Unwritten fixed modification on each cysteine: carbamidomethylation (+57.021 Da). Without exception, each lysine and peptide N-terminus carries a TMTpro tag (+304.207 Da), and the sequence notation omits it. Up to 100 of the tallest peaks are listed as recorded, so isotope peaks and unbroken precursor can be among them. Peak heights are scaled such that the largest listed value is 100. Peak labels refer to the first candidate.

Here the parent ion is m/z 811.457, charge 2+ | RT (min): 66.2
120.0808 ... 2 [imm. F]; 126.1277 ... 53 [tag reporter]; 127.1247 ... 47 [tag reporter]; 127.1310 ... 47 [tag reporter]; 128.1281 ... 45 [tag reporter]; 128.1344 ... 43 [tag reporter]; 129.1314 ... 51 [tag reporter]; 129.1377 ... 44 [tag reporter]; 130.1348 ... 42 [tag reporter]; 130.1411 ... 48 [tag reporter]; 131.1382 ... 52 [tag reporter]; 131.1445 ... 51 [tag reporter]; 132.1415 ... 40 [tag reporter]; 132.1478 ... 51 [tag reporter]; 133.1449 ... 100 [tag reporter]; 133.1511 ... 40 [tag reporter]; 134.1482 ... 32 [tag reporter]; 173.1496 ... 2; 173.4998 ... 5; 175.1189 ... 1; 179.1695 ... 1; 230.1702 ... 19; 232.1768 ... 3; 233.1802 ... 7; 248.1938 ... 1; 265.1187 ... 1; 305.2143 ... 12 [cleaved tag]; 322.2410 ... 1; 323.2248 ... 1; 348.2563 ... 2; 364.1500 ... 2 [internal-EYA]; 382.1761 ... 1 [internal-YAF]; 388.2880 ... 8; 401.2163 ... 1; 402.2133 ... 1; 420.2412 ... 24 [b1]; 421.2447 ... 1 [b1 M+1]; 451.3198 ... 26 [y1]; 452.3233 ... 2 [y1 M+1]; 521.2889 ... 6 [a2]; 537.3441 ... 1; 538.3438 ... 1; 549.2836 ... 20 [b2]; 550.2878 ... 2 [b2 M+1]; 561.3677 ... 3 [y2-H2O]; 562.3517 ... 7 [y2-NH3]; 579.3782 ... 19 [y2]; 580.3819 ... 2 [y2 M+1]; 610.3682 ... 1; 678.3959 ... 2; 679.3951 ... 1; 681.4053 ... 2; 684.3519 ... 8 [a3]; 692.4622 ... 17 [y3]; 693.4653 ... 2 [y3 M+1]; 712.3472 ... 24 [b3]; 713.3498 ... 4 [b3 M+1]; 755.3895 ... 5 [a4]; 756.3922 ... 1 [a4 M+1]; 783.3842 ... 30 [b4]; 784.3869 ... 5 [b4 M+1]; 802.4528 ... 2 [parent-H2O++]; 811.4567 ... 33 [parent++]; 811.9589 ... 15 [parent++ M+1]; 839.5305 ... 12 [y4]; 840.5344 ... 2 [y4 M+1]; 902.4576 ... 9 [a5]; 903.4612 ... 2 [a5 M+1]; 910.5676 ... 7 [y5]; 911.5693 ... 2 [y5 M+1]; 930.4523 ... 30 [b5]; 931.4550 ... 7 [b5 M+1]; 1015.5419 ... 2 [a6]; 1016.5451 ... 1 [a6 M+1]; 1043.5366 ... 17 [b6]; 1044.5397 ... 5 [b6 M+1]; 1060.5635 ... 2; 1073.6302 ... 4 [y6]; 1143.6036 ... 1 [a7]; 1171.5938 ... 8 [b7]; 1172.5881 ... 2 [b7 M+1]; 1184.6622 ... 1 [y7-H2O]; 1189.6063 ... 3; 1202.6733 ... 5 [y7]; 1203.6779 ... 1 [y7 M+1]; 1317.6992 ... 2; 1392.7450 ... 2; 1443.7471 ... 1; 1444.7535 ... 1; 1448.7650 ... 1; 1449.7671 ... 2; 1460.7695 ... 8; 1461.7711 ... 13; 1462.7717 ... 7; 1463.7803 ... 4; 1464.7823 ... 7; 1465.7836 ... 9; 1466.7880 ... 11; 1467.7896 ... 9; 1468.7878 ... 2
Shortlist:
1. DEYAFLQK - 0.99
Elemental formula: C63[13C]14H118N12[15N]4O21 | Theoretical neutral mass: 1620.9009 Da | Share of listed intensity explained: 89% | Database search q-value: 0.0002 | From protein: Dynamin-1-like protein (Dnm1l, O35303) | Position in protein: 277-284 | Species: Rattus norvegicus | Measured neutral mass: 1620.899 Da | Order taken from the database: none

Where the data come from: Organism(s): Rattus norvegicus. The proteins were cleaved with trypsin. Instrument = Orbitrap Fusion; fragmentation = HCD.